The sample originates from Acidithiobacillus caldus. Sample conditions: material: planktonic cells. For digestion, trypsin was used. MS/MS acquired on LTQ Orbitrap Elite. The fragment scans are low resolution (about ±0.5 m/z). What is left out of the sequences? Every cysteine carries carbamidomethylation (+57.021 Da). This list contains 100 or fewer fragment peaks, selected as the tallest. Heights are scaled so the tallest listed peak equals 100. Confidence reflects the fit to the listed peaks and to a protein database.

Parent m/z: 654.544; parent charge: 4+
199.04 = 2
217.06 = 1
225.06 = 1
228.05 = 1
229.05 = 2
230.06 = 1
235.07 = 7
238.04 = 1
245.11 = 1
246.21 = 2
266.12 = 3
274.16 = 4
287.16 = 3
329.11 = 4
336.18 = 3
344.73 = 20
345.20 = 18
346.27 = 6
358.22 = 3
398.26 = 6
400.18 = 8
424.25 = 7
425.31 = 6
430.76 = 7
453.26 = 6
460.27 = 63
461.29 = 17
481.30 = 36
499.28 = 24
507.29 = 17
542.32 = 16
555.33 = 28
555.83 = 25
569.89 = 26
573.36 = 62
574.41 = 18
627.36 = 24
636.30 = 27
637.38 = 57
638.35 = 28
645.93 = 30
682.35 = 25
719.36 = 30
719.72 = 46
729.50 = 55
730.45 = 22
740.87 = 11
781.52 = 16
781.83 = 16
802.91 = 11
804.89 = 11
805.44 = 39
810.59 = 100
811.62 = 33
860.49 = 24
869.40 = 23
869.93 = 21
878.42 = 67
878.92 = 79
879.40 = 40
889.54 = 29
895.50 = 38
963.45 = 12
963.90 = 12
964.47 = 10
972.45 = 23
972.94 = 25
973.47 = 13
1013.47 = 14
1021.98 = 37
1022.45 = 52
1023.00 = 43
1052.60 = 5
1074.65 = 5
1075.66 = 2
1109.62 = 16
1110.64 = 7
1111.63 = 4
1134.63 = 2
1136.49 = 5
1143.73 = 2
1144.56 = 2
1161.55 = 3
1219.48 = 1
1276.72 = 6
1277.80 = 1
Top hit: AGHGFNAATGEYGDMFEMGVIDPTK 90%
Theoretical neutral mass: 2614.1468 Da; Backbone bonds with an ion: 7 of 24; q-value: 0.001; Protein match: Chaperonin GroEL (groEL, A0A1E7YW66); Location: 474-498; Species: Acidithiobacillus caldus; Order taken from the database: A1-H3, G4-E11, Y12-E17, G19-V20, P23-K25
Interpreted peaks: b17++ 878.42 | y4 460.27 | y5 573.36 | b7-H2O 637.38 | y7 729.50 | b20++ 1021.98 | y5-H2O 555.33 | a7 627.36 | y8 860.49 | b17-H2O++ 869.40 | y7 isotope 730.45 | y5 isotope 574.41 | y3 345.20 | y4 isotope 461.29 | b11++ 507.29 | b11 1013.47 | b19-H2O++ 963.45 | b16-H2O++ 804.89 | y8++ 430.76 | y5++ 287.16 | b3 266.12